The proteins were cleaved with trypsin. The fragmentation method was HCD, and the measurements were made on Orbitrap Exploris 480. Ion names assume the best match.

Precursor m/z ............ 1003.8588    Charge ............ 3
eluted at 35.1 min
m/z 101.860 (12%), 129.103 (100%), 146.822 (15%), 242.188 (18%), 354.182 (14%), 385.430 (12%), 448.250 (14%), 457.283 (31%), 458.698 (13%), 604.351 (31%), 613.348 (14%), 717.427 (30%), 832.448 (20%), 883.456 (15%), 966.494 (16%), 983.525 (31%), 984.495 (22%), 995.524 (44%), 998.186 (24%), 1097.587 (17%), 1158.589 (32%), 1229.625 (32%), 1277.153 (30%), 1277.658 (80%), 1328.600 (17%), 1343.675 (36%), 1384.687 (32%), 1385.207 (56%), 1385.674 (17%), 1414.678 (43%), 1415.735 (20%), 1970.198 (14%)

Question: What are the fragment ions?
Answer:
* 448.250 = y4
* 604.351 = y6
* 717.427 = y7
* 832.448 = y8
* 995.524 = y9
* 1158.589 = y10
* 1229.625 = y11
* 1343.675 = y12
* 1414.678 = y13
* 1277.153 = y23^2
* 1384.687 = y25^2
* 242.188 = b2
* 457.283 = b4
* 883.456 = b8
* 984.495 = b9
* 1097.587 = b10
* 613.348 = b11^2
* 966.494 = b9-H2O
* 998.186 = prec-NH3^3
* 1277.658 = y23^2 isotope

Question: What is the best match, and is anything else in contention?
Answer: LKSQPDDVTLKEQLANAYYDLGVTATR (near certain, 99%)

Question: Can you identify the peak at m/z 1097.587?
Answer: Peak m/z 1097.587 -> b10: the first 10 residues (LKSQPDDVTL), charge 1+.

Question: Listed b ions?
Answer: b2, b4, b8, b9, b10 and b11.

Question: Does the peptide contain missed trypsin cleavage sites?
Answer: 2 missed: after K2 and K11.

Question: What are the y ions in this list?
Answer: y4, y6, y7, y8, y9, y10, y11, y12, y13, y23 and y25.